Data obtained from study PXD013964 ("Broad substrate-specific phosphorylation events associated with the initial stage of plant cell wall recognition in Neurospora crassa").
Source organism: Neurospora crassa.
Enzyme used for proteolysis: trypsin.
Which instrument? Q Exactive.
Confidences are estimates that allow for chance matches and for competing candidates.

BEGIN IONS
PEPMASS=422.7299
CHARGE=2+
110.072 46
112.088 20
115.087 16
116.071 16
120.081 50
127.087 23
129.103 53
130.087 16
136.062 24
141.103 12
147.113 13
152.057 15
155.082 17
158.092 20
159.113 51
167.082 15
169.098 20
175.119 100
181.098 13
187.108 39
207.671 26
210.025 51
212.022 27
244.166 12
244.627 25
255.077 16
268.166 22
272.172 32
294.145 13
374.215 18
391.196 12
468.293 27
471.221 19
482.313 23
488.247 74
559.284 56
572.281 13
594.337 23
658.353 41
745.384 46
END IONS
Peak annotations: y1 (175.119), y3 (391.196), y4 (488.247), y4++ (244.627), y5 (559.284), y6 (658.353), y7 (745.384), b2 (187.108), y1-NH3 (158.092), y4-NH3 (471.221), b2-H2O (169.098), b3-H2O (268.166), a2 (159.113), immonium R-NH3 (112.088)
Rank 1: VSVAPSER
Estimated confidence: high, 99%
PTMs: none
Calculated mass: 843.4450 Da
Matched intensity: 47%
Bonds covered: 6 of 7
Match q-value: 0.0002
Protein: Chaperone dnaK (NCU00692, Q7SHW2)
Taxon: Neurospora crassa